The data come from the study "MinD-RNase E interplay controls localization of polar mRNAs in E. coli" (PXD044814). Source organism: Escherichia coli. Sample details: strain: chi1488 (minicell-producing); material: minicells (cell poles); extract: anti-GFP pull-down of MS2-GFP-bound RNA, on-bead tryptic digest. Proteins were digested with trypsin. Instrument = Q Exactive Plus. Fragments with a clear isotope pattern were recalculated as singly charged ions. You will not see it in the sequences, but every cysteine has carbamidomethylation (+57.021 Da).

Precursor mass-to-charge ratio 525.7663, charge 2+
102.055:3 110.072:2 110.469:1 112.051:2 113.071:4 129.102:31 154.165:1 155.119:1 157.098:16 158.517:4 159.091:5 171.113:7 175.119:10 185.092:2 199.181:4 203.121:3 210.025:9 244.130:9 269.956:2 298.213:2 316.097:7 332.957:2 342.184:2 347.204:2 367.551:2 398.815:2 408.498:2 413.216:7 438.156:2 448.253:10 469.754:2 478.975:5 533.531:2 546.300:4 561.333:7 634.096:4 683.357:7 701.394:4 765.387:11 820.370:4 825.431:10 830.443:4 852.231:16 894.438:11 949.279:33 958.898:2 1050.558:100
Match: GVEGM[Oxidation]ITTAR (near certain)
Molecular formula: C42H75N13O16S
Precursor mass error: +0.5 ppm
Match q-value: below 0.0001
Taxon: Escherichia coli
Peak identities: 175.12 y1, 347.20 y3, 448.25 y4, 561.33 y5, 765.39 y7, 894.44 y8, 157.10 b2, 701.39 y7-CH4SO, 830.44 y8-CH4SO, 129.10 a2, 102.06 imm E